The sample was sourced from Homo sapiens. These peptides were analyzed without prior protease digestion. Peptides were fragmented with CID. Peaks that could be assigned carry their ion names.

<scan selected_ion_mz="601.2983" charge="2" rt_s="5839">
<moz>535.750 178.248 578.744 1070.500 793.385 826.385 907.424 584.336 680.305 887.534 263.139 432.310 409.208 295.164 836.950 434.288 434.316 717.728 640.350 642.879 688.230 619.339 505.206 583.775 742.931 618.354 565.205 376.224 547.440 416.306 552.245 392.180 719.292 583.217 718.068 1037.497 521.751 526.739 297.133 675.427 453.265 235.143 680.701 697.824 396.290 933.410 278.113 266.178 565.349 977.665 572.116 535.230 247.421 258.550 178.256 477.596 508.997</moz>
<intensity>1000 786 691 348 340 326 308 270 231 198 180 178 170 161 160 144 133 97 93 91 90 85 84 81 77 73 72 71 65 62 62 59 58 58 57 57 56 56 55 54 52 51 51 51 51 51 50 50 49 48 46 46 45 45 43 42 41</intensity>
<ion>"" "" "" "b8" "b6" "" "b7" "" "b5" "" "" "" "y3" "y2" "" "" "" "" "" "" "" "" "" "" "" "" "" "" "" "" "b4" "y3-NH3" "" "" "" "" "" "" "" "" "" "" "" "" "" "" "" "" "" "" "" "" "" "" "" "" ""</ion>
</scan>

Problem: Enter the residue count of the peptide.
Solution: 9 residues long.

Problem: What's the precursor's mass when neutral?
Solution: Neutral mass = 2 × (m/z − 1.00728) = 1200.582 Da.

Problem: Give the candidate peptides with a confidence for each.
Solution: QEFFQLNYL (confident)